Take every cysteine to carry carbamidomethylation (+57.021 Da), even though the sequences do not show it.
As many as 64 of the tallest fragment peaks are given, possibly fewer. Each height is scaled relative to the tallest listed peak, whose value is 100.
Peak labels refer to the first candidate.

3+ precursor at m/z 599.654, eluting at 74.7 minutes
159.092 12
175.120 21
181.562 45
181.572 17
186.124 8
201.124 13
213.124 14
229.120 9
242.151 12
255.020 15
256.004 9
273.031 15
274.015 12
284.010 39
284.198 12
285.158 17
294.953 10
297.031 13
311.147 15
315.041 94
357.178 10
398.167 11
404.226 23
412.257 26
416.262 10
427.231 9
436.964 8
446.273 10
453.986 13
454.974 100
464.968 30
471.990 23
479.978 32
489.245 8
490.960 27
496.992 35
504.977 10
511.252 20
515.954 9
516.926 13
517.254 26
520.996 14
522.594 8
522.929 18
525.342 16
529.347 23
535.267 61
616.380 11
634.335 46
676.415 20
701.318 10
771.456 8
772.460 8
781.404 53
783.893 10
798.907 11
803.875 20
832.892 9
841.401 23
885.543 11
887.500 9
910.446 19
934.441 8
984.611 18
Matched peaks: {"175.12": "y1", "242.15": "b2", "404.23": "y4", "412.26": "b3", "517.25": "y5-H2O", "525.34": "b4", "535.27": "y5", "634.34": "y6", "781.40": "y7", "887.50": "b7", "910.45": "y8"}
Suggested sequence: AK(ac)K(ac)ITNFEFVMTGAR
Posterior probability: 90%
Mods: acetylation on K2 and acetylation on K3 | Chemical formula: C81H129N21O23S | Monoisotopic mass: 1795.9291 Da | Bond coverage: 9 of 14 | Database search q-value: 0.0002 | Residues whose order the peaks leave open: A1-K2, T5-F7, T12-A14

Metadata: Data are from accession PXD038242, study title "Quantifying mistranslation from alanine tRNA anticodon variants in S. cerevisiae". Sampled organism(s): Saccharomyces cerevisiae. Sample conditions: material: cells; medium: medium lacking leucine and uracil. The enzyme used for digestion was trypsin. Mass spectrometer Orbitrap Eclipse, fragmentation HCD.